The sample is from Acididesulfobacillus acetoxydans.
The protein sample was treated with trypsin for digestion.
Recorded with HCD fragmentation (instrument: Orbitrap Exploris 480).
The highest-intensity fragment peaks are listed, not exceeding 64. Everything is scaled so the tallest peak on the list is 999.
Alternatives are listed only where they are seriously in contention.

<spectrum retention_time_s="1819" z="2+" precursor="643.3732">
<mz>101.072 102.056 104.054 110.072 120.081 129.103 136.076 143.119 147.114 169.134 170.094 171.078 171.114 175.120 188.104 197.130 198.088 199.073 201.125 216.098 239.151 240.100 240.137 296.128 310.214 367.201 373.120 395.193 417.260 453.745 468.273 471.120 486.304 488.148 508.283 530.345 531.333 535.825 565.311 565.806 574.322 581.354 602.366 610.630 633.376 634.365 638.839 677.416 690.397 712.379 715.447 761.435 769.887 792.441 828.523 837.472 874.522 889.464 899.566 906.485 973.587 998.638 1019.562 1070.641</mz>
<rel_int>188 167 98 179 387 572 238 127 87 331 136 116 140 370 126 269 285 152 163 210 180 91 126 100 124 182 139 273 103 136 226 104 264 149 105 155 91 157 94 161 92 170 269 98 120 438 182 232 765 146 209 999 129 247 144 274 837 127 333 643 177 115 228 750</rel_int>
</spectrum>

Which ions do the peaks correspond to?
175.120,y1 +R
486.304,y4 +PTL
633.376,y5 +F
690.397,y6 +G
761.435,y7 +A
874.522,y8 +L
973.587,y9 +V
1070.641,y10 +P
535.825,y10++
216.098,b2 +QS
198.088,b2-H2O
199.073,b2-NH3
296.128,b3-NH3
395.193,b4-NH3
508.283,b5-NH3
101.072,a1
188.104,a2
634.365,precursor-H2O++
169.134,internal PV-CO
197.130,internal PV
310.214,internal PVL
120.081,imm(F)

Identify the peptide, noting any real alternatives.
QSPVLAGFPTLR (prob. 99%)
Probable second peptide in the scan: ENM[Oxidation]DFEQINDFLNKR, 3+, precursor 643.64. Ions: y3 417.260, y4 530.345, y5 677.416, y6 792.441, y7 906.485